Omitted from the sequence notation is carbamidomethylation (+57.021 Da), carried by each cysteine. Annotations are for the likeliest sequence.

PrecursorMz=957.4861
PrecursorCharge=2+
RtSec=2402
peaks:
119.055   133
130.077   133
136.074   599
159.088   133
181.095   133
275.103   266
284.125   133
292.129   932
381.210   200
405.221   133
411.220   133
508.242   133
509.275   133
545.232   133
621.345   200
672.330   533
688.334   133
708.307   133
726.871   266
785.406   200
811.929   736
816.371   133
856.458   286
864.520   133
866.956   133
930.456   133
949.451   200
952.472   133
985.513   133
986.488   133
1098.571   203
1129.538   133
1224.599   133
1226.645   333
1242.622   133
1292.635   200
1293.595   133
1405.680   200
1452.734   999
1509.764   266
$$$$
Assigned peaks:
| m/z | ion |
|---|---|
| 1452.734 | y12+ |
| 292.129 | b2+ |
| 811.929 | y14++ |
| 136.074 | immonium Y |
| 672.330 | y5+ |
| 1226.645 | y10+ |
| 856.458 | y7+ |
| 275.103 | b2-NH3+ |
| 726.871 | y12++ |
| 1509.764 | y13+ |
| 1098.571 | y9+ |
| 381.210 | y3+ |
| 785.406 | y6+ |
| 1405.680 | b12+ |
| 284.125 | int(GPE) |
| 405.221 | b3+ |
| 509.275 | y4+ |
| 688.334 | b6+ |
| 866.956 | y15-H2O++ |
| 985.513 | y8+ |
| 1129.538 | b10+ |
| 1242.622 | b11+ |
Call: YQIGPEQIEALYQYAK
Confidence in the match: secure, 99%
Formula: C89H132N20O27
Theoretical neutral mass: 1912.9571 Da
Error: +0.3 ppm
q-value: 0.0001
Order not shown by the fragments: Y1-Q2, P5-E6, Y14-K16

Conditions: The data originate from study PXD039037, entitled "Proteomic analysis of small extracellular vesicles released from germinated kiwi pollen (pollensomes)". The material is from Actinidia chinensis. Extracellular vesicles (pollensomes) were isolated from the medium of kiwi pollen germinated in vitro and profiled by proteomics. The aim was to characterise the vesicle proteome and its markers such as ALIX homolog. Sample conditions: material: extracellular vesicles from pollen; treatment: germinated pollen; medium: germination medium (10% sucrose, boric acid, calcium nitrate). enzyme=trypsin. What were the spectra measured on? TripleTOF 6600.